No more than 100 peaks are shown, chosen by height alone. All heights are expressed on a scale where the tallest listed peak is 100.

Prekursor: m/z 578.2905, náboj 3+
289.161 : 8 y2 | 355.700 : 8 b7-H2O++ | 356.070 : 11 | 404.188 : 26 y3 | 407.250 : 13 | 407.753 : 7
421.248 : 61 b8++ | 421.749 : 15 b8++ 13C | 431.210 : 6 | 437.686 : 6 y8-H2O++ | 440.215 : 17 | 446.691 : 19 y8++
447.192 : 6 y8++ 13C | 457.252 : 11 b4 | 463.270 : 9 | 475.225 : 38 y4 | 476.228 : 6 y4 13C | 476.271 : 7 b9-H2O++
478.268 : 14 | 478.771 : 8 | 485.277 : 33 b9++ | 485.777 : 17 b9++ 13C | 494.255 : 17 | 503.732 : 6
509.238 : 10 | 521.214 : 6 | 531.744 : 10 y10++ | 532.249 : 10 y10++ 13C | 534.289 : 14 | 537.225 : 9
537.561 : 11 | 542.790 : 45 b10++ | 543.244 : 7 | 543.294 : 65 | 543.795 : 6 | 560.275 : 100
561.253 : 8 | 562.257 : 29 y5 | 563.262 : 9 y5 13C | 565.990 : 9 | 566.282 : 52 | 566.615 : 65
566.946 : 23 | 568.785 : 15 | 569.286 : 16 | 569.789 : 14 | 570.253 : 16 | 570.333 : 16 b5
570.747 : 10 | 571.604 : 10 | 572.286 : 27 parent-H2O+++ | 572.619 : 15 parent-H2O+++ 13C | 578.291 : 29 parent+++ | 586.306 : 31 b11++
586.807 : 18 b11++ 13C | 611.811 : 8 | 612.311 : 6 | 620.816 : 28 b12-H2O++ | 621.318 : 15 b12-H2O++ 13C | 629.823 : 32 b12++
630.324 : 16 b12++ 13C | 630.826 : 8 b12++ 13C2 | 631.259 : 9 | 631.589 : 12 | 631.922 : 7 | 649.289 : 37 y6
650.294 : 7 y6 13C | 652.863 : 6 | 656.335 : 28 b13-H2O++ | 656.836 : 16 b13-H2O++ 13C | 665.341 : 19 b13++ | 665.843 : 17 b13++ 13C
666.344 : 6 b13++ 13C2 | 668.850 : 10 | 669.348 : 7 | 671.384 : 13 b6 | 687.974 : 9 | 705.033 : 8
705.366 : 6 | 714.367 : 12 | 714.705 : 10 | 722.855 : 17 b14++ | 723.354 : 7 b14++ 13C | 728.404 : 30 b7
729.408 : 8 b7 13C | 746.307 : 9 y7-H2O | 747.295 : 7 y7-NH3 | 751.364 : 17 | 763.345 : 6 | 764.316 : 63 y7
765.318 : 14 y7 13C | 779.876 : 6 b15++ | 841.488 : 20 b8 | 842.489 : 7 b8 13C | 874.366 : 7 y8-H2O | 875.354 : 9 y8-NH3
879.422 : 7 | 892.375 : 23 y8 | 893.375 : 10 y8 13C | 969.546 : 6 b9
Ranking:
1. RSNVLTGLQDSSADNR (99%)
Monoisotopic mass: 1731.8500 Da; Mass error: -0.2 ppm; Matched intensity: 58%; Bonds covered: 12 of 15; Protein: E3 SUMO-protein ligase CBX4 (Cbx4, O55187); Position in protein: 89-104; Order taken from the database: R1-V4

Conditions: Sample species: Mus musculus. Digestion of the proteins employed trypsin. Instrument: Orbitrap Fusion Lumos (fragmentation by CID).